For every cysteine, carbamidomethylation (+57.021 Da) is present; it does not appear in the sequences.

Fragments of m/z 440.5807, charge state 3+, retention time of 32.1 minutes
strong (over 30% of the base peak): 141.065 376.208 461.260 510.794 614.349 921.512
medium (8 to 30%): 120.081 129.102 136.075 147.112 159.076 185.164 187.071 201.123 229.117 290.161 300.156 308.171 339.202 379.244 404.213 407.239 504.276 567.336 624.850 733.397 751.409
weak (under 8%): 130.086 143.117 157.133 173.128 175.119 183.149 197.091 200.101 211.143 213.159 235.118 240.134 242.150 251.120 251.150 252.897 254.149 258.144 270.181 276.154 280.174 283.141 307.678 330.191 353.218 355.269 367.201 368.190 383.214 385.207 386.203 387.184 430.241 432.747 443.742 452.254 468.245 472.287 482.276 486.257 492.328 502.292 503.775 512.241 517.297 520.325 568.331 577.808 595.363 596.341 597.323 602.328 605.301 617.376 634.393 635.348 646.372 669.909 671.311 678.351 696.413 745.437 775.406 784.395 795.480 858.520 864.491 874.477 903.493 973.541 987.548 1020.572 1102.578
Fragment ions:
  147.112 y1
  276.154 y2
  404.213 y3
  517.297 y4
  614.349 y5
  307.678 y5^2
  751.409 y6
  376.208 y6^2
  864.491 y7
  432.747 y7^2
  921.512 y8
  461.260 y8^2
  1020.572 y9
  510.794 y9^2
  567.336 y10^2
  624.850 y11^2
  187.071 b2
  300.156 b3
  129.102 y1-H2O
  130.086 y1-NH3
  258.144 y2-H2O
  386.203 y3-H2O
  387.184 y3-NH3
  596.341 y5-H2O
  597.323 y5-NH3
  733.397 y6-H2O
  367.201 y6-H2O^2
  452.254 y8-H2O^2
  159.076 a2
  183.149 PI-CO internal
  185.164 LV-CO internal
  201.123 DL-CO internal
  211.143 PI internal
  213.159 LV internal
  229.117 DL internal
  235.118 HP internal
  242.150 IQ internal
  251.150 LH internal
  270.181 LVG internal
  308.171 GLH internal
  339.202 PIQ internal
  385.207 DLVG internal
  407.239 VGLH internal
  468.245 PIQE internal
Best hit: ADLVGLHPIQEK (0.99)
Chemical formula: C59H98N16O18; Monoisotopic mass: 1318.7245 Da; Mass error: -3.2 ppm; Matched intensity: 70%; Backbone bonds with an ion: 11 of 11; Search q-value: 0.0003; Stretches of unproven order: none

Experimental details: The enzyme used for digestion was trypsin. How were the spectra acquired? On LTQ Orbitrap Elite, using HCD.